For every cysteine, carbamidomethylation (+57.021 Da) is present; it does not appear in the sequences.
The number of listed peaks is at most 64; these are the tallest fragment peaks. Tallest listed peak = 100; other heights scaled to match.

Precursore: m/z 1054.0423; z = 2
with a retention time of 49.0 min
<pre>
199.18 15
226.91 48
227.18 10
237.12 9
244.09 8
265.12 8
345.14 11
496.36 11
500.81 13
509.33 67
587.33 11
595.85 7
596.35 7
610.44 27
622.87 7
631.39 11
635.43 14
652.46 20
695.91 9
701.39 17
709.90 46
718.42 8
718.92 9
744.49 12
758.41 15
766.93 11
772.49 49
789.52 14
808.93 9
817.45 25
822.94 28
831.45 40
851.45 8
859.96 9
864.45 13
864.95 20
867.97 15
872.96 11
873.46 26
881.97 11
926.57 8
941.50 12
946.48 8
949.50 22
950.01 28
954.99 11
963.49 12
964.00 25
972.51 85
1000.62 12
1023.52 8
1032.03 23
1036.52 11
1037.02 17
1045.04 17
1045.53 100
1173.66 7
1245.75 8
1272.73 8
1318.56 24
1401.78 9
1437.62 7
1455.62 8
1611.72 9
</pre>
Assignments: y2 +YY 345.14; y11 1318.56; y12 +H 1455.62; y13 +R 1611.72; b2 +LI 227.18; b4 +LR 496.36; b5 +R 652.46; b6 +H 789.52; b9 +PGG 1000.62; b9++ 500.81; b10++ +W[+3.9949] 595.85; b12++ +VE 709.90; b13++ +N 766.93; b14++ +E 831.45; b15++ +T 881.97; b16++ +Y 963.49; y12-H2O 1437.62; b5-NH3 635.43; b6-NH3 772.49; b8-NH3 926.57; b10-NH3 1173.66; b10-NH3++ 587.33; b11-NH3 1272.73; b12-NH3 1401.78; b12-NH3++ 701.39; b13-NH3++ 758.41; b14-NH3++ 822.94; b15-H2O++ 872.96; b15-NH3++ 873.46; b16-NH3++ 954.99; a2 199.18; precursor-H2O++ 1045.04; precursor-NH3++ 1045.53; int. TY-CO 237.12; int. EN 244.09; int. TY 265.12; b10++ iso1 596.35; b16++ iso1 964.00
Sequences that fit: {"LILRRHPGGW[+3.9949]VENETYY": "strong"}
Modified residues: oxidation to kynurenine on W10 | Formula: C96H143N27O27 | Theoretical neutral mass: 2106.0647 Da | Mass error: +2.5 ppm | Share of listed intensity explained: 56% | Bond coverage: 11 of 16 | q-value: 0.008 | Source protein: Sodium/potassium-transporting ATPase subunit alpha (A4LAB2)

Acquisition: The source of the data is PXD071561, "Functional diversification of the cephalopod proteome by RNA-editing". Species of origin: Doryteuthis pealeii. The study examines how extensive ADAR-mediated RNA editing in the squid Doryteuthis pealeii diversifies its proteome. Recoded peptides were measured by quantitative proteomics, together with acetylation, ADP-ribosylation and ubiquitin enrichments and matching abundance runs, to assess effects on protein stability, localization, modifications and activity. Multi-protease digestion; acetyl-lysine, ADP-ribosylation remnant (snake venom phosphodiesterase) and ubiquitin remnant enrichments with matching abundance runs; LC-MS/MS on an Orbitrap Exploris 480. Proteins were digested with trypsin. Tandem mass spectra were obtained on Orbitrap Exploris 480 by means of HCD fragmentation.